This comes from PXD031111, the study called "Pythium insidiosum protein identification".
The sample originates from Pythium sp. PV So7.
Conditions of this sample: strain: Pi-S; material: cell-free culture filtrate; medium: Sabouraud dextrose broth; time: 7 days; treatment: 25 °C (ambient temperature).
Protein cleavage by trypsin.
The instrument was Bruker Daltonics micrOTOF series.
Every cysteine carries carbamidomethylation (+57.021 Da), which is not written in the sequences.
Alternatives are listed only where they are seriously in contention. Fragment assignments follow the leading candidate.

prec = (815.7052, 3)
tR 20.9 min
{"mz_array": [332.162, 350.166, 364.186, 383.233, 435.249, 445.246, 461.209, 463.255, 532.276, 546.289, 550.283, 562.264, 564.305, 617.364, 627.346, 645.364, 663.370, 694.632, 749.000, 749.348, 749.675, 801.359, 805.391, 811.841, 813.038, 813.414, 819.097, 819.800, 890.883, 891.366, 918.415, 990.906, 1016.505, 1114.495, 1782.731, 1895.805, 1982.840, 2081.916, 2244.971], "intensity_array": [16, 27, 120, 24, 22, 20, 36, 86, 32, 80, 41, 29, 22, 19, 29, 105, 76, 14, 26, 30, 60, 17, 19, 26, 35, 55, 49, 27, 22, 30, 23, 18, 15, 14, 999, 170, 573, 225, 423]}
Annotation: {"b3+": 364.186, "b4-H2O+": 445.246, "b4+": 463.255, "b5-H2O+": 532.276, "b5+": 550.283, "y5+": 562.264, "b6-H2O+": 645.364, "b6+": 663.370, "y19+++": 749.000, "y15+": 1782.731, "y16+": 1895.805, "y17+": 1982.840, "b18+": 2081.916, "y19+": 2244.971}
Assignment: TVYVSLPSLCCDECAKTPGCK (probable)
Chemical formula: C101H165N27O35S4
Monoisotopic mass: 2444.0844 Da
Matched intensity: 80%
Bonds covered: 7 of 20
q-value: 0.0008
Precursor neutral mass: 2444.094 Da
Order not fixed by the main ion series: T1-V2, P7-K16, T17-P18, G19-K21